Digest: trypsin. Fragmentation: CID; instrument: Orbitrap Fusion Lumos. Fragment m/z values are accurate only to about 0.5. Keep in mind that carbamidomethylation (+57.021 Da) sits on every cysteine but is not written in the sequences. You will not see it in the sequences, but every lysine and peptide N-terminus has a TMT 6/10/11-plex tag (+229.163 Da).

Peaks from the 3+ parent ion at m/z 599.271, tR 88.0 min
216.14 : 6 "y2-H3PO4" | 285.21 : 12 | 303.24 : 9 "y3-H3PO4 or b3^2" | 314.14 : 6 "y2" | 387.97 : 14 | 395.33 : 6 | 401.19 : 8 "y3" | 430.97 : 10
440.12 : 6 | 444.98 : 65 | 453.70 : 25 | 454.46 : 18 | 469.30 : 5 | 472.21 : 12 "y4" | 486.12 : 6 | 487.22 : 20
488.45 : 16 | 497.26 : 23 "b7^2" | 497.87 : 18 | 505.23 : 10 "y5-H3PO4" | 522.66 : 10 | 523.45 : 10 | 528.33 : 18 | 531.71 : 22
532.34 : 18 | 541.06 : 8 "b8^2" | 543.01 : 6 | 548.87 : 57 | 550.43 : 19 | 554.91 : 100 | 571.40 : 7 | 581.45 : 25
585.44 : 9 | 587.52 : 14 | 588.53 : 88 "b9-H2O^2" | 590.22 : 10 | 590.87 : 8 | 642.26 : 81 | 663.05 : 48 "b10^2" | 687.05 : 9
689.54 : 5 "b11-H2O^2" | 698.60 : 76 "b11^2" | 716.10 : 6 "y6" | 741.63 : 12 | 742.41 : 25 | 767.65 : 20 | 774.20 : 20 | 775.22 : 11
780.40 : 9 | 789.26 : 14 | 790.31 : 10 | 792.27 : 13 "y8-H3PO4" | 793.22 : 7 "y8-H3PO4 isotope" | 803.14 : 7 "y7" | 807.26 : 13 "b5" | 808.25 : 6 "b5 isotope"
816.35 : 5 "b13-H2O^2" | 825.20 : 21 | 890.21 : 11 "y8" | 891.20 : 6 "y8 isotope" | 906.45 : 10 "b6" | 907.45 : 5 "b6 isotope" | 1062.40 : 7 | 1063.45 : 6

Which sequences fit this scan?
IDFDSVSSIMASS(+79.97)Q (prob. 0.90); alternatively IDFDSVSSIMAS(+79.97)SQ (prob. 0.10)

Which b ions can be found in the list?
b5, b6, b7, b8, b10 and b11.

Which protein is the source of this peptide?
Eukaryotic translation initiation factor 3 subunit K (EIF3K, Q9UBQ5), residues 205 to 218.

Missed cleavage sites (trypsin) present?
Zero missed sites.